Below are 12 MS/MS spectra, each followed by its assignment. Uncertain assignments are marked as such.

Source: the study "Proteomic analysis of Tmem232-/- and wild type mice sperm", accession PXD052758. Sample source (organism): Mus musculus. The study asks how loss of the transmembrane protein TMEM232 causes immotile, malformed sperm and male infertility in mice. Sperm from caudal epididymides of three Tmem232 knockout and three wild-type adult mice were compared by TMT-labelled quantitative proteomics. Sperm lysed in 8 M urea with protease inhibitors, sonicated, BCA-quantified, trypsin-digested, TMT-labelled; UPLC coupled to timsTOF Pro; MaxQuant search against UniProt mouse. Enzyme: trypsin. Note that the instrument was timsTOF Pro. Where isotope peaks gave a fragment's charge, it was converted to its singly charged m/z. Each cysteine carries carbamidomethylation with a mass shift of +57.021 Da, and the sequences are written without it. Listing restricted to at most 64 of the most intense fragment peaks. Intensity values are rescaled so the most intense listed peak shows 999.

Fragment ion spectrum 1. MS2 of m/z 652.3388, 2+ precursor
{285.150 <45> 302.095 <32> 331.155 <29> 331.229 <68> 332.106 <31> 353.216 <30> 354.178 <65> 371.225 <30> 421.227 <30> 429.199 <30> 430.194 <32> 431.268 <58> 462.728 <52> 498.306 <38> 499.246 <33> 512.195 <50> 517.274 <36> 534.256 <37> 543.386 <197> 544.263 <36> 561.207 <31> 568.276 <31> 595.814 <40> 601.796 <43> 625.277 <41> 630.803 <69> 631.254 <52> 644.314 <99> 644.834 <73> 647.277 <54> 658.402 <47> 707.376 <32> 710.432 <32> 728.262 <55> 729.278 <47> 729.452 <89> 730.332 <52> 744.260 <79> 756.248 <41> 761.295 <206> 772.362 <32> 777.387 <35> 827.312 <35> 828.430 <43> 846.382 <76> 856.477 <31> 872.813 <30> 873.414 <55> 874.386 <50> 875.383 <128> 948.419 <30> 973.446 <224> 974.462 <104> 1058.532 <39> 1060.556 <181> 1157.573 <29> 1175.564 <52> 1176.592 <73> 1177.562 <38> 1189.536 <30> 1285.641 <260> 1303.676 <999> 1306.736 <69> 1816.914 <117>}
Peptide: DDTSNDIIVLAK 0.45 / other 0.55
Interpreted peaks:
y3: 331.229
y5: 543.386
b3: 332.106
b7: 761.295
b8: 874.386
b9: 973.446
b11: 1157.573
b7-NH3: 744.260
a8: 846.382
precursor: 1303.676

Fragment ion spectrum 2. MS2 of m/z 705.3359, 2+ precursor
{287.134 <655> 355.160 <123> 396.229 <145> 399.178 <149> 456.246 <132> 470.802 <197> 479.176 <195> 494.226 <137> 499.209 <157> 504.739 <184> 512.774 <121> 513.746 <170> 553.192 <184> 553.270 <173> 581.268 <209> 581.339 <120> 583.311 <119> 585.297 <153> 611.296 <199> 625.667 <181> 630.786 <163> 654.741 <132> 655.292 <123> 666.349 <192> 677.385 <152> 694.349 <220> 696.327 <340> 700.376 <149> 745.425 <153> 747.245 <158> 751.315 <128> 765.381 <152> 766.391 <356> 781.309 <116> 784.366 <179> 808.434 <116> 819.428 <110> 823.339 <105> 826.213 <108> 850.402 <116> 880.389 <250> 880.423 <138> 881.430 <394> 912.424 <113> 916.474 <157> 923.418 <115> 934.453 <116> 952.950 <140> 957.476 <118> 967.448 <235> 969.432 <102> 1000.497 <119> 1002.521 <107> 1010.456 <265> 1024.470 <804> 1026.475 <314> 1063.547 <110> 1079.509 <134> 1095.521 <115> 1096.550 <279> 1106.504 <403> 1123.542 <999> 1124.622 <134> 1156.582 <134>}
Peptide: LSHNELADSGVPGN 0.99
Formula: C58H92N18O23
Share of listed intensity explained: 35%
Cleavage: one end was not made by the enzyme
Interpreted peaks:
y3: 287.134
b5: 581.268
b6: 694.349
b7: 765.381
b8: 880.423
b9: 967.448
b10: 1024.470
b11: 1123.542
b11-NH3: 1106.504
b11-H2O^2: 553.270
b13-NH3^2: 630.786
precursor-H2O^2: 696.327

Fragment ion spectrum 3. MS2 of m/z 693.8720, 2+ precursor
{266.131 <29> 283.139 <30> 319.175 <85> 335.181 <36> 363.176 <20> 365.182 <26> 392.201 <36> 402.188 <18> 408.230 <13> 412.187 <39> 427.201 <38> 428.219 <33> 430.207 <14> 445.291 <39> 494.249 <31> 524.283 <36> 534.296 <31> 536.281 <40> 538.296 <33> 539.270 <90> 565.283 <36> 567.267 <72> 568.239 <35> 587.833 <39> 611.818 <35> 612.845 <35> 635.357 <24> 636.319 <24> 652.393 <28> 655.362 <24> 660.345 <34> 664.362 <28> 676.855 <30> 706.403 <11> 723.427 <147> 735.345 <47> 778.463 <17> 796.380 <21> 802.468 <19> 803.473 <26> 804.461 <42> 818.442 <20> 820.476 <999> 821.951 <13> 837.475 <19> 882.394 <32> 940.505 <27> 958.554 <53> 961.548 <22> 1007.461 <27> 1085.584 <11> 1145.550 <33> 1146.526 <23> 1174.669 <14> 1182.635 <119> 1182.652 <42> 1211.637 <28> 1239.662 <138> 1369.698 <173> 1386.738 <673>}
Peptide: FGPQHPAAHGVLR 0.99
Formula: C63H95N21O15
Share of listed intensity explained: 61%
Cleavage: one end was not made by the enzyme
Interpreted peaks:
y6: 652.393
y7: 723.427
y8: 820.476
y10: 1085.584
y11: 1182.652
y12: 1239.662
b4: 430.207
b5: 567.267
b7: 735.345
y6-NH3: 635.357
y7-NH3: 706.403
y9-NH3: 940.505
y12-NH3^2: 611.818
a5: 539.270
precursor: 1386.738
internal GPQ: 283.139
internal PQH: 363.176

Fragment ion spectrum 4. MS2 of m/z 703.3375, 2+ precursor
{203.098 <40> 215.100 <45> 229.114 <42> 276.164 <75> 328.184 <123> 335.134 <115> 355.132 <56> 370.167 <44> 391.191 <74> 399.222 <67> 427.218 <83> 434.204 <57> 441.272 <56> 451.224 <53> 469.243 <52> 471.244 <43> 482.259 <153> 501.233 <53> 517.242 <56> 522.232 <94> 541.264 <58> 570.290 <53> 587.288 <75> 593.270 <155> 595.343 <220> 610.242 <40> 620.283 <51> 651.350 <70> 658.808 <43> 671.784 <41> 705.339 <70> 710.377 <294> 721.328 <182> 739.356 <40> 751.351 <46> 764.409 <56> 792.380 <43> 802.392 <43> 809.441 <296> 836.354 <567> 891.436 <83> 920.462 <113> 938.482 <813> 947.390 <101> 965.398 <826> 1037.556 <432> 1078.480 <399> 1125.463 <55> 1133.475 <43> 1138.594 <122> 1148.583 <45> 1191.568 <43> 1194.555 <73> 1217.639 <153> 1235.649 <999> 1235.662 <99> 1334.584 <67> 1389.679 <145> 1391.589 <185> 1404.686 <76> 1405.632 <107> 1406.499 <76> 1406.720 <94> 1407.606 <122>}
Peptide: VDILEN[Deamidated]QAMDTR 0.99
Formula: C57H96N16O23S
Share of listed intensity explained: 31%
Interpreted peaks:
y2: 276.164
y3: 391.191
y4: 522.232
y5: 593.270
y6: 721.328
y7: 836.354
y8: 965.398
y9: 1078.480
y10: 1191.568
b2: 215.100
b3: 328.184
b4: 441.272
y8-H2O: 947.390
y10-H2O^2: 587.288
internal DILE: 471.244

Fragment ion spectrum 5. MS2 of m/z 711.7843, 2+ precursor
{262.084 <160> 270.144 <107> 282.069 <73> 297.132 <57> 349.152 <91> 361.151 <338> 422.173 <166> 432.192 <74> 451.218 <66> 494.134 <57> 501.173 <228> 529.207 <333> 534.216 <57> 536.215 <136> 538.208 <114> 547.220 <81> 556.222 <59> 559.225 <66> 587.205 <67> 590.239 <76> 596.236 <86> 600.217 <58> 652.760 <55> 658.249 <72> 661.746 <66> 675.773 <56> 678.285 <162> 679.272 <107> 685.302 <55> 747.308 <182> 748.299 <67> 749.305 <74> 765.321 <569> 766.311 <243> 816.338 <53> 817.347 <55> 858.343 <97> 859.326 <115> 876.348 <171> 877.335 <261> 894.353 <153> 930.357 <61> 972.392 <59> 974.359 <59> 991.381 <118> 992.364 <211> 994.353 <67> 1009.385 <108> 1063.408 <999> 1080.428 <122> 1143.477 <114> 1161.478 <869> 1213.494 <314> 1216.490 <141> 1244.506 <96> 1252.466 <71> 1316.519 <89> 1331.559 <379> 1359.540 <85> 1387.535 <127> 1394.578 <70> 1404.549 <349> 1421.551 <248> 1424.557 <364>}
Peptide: TCVADE[Dehydrated]SAANCDK 0.55 / TCVADES[Dehydrated]AANCDK 0.20 / TCVAD[Dehydrated]ESAANCDK 0.10
Same sequence; the site is what is uncertain.
Interpreted peaks, assuming the first:
y3: 422.173
y4: 536.215
y6: 678.285
y7: 765.321
y8: 876.348
y9: 991.381
y11: 1161.478
b2: 262.084
b3: 361.151
b4: 432.192
b5: 547.220
b6: 658.249
y7-H2O: 747.308
y7-NH3: 748.299
y8-H2O: 858.343
y8-NH3: 859.326
y9-NH3: 974.359
y11-H2O: 1143.477
y12-NH3^2: 652.760
b5-H2O: 529.207

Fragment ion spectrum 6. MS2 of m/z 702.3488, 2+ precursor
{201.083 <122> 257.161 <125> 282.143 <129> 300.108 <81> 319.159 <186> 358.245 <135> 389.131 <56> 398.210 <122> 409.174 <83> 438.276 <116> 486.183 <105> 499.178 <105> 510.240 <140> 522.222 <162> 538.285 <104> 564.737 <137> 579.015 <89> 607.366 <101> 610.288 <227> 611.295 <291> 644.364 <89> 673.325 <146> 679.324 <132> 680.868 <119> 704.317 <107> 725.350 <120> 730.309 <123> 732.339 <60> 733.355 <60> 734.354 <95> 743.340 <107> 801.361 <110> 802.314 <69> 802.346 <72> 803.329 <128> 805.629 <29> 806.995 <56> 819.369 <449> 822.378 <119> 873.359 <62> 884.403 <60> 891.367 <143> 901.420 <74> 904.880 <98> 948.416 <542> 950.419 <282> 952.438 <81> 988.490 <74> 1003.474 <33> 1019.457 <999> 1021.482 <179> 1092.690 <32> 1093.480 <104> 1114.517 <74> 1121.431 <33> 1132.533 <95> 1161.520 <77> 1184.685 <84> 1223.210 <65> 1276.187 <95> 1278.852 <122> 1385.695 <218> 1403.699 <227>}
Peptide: ALSIAESCRPGDK 0.99
Formula: C57H98N18O21S
Share of listed intensity explained: 38%
Cleavage: one end was not made by the enzyme
Interpreted peaks:
y3: 319.159
y6: 732.339
y7: 819.369
y8: 948.416
y9: 1019.457
y9^2: 510.240
y10: 1132.533
y11^2: 610.288
b9: 988.490
y4-H2O: 398.210
y7-H2O: 801.361
y7-NH3: 802.346
y10-H2O: 1114.517
b5-H2O: 438.276

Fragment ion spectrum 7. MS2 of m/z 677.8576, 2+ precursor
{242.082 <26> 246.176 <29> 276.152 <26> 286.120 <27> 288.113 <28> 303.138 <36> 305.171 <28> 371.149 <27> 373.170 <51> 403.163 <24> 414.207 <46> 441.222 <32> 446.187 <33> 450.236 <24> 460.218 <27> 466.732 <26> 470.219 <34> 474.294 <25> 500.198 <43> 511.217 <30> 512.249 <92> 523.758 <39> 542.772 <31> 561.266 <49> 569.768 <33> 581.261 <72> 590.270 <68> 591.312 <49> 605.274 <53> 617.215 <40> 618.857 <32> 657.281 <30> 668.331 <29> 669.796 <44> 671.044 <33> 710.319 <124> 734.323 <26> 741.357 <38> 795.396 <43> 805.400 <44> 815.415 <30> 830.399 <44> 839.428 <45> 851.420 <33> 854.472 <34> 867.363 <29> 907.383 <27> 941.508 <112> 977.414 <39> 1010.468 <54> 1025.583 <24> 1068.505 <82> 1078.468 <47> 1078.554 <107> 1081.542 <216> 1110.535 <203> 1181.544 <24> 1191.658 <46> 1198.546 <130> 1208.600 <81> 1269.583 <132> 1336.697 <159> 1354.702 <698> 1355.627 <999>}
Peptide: YLHSHKDEVVK 0.90
Formula: C61H95N17O18
Share of listed intensity explained: 25%
Cleavage: one end was not made by the enzyme
Interpreted peaks:
y4: 474.294
y7: 854.472
y8: 941.508
y9: 1078.554
y10: 1191.658
b3: 414.207
b7^2: 441.222
b8: 1010.468
b10: 1208.600
precursor: 1354.702

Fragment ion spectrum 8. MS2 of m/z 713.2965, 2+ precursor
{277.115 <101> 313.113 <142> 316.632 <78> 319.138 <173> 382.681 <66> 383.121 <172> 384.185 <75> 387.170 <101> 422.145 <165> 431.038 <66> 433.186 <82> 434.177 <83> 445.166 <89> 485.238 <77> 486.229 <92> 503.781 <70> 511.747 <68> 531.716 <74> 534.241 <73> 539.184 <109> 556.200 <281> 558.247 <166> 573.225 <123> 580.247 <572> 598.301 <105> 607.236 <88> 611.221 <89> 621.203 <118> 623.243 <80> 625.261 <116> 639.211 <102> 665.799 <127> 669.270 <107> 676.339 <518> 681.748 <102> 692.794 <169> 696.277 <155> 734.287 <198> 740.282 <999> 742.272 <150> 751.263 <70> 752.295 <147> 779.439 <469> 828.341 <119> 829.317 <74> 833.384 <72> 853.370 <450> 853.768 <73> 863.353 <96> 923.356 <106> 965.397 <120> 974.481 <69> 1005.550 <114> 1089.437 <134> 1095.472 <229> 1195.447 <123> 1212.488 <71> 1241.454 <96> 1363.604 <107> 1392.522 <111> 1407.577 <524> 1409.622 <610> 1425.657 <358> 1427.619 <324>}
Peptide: QSDNQICFNYH 0.99
Formula: C60H84N18O21S
Share of listed intensity explained: 32%
Cleavage: one end was not made by the enzyme
Interpreted peaks:
y2: 319.138
y3: 433.186
y4: 580.247
y5: 740.282
y6: 853.370
y8: 1095.472
b4: 445.166
b5: 573.225
b3-H2O: 313.113
b5-NH3: 556.200
b7-H2O: 828.341
b7-NH3: 829.317
b9-H2O: 1089.437

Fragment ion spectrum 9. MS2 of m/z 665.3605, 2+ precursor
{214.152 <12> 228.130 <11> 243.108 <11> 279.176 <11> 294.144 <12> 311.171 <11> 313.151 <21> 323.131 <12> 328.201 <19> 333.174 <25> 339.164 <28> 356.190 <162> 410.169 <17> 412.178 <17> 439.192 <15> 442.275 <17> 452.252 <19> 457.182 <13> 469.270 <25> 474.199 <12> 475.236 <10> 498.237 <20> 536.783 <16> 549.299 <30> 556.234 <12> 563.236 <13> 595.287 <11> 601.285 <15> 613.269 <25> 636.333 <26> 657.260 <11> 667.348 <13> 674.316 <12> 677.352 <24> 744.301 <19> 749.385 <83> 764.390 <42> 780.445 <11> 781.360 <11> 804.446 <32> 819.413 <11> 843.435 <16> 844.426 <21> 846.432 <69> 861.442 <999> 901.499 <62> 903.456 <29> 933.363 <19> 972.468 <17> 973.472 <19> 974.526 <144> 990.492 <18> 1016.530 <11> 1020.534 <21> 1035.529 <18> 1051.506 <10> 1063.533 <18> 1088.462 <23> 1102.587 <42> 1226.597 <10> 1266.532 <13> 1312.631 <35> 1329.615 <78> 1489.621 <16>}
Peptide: LNQIPSQSSSIR 0.99
Formula: C55H96N18O20
Share of listed intensity explained: 60%
Cleavage: one end was not made by the enzyme
Interpreted peaks:
y5: 549.299
y6: 677.352
y7: 764.390
y8: 861.442
y9: 974.526
y10: 1102.587
b3: 356.190
y8-H2O: 843.435
b3-NH3: 339.164
b4-NH3: 452.252
b6-NH3: 636.333
a3: 328.201
internal NQ: 243.108
internal PSQ: 313.151

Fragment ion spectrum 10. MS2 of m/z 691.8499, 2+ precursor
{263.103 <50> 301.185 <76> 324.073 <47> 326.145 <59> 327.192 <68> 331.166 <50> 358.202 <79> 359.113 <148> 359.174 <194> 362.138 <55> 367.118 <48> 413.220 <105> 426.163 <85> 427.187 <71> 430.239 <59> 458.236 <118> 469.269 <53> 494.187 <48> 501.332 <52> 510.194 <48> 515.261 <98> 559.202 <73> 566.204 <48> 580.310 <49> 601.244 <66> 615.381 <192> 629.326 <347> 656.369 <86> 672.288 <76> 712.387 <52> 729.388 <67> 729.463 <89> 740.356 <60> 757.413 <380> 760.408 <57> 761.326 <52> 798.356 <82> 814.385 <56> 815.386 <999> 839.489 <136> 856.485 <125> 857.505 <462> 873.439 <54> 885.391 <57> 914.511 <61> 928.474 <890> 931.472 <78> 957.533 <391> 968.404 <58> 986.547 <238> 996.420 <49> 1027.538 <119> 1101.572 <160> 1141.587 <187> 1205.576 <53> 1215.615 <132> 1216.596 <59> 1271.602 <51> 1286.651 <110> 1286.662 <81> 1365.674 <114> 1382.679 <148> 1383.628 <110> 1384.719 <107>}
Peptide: FDYTVTNLAGGPK 0.99
Formula: C63H95N15O20
Share of listed intensity explained: 17%
Interpreted peaks:
y3: 301.185
y4: 358.202
y7: 656.369
y8: 757.413
y9: 856.485
y10: 957.533
b2: 263.103
b3: 426.163
precursor: 1382.679

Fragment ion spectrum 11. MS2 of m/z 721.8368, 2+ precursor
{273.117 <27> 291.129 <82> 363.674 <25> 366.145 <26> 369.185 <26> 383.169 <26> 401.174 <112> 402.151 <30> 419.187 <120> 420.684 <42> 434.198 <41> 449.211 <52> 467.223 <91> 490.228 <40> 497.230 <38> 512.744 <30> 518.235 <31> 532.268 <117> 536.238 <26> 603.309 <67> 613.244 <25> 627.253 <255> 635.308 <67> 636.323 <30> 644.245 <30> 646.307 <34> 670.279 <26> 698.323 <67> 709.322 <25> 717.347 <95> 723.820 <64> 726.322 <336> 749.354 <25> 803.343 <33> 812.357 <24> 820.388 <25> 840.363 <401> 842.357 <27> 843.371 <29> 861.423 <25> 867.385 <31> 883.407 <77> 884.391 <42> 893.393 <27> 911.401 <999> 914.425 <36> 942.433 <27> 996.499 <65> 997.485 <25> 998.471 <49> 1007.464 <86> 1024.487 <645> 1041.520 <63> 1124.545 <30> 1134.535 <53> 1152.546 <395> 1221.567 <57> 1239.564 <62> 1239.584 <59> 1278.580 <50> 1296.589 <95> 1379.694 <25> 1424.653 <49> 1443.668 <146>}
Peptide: HDLTCVNALQSGQ 0.99
Formula: C58H95N19O22S
Share of listed intensity explained: 76%
Cleavage: one end was not made by the enzyme
Interpreted peaks:
y3: 291.129
y4: 419.187
y5: 532.268
y6: 603.309
y7: 717.347
b4: 467.223
b5: 627.253
b6: 726.322
b7: 840.363
b7^2: 420.684
b8: 911.401
b9: 1024.487
b9^2: 512.744
b10: 1152.546
b11: 1239.584
b12: 1296.589
y3-H2O: 273.117
y4-H2O: 401.174
b4-H2O: 449.211
b8-H2O: 893.393
b9-NH3: 1007.464
b10-H2O: 1134.535
b11-H2O: 1221.567
b12-H2O: 1278.580
a6: 698.323
a8: 883.407
a10: 1124.545

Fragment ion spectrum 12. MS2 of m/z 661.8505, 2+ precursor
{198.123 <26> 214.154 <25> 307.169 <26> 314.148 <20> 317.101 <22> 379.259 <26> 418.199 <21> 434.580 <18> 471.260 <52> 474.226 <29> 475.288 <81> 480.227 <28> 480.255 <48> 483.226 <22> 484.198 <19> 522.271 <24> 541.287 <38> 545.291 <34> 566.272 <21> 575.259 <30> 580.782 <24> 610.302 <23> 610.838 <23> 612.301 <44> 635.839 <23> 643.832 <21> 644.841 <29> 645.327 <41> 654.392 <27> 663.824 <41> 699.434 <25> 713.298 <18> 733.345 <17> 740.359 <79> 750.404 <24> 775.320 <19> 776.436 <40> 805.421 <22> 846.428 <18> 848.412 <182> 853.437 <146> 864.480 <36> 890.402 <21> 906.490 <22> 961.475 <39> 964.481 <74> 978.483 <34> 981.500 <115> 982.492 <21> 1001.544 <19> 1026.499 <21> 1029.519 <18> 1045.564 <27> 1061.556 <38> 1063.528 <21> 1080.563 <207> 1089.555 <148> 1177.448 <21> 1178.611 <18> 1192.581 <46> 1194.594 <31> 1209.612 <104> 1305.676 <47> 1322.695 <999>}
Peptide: LEVQLQDLQSK with a sodium ion in place of a proton (+21.982 Da) (unlocalised) 0.90
Interpreted peaks:
y4: 475.288
y5: 612.301
y6: 740.359
y7: 853.437
y8: 981.500
y9: 1080.563
y10: 1209.612
b7: 848.412
b9: 1089.555
y8-NH3: 964.481
y9-NH3: 1063.528
y10-NH3: 1192.581
a9: 1061.556
precursor: 1322.695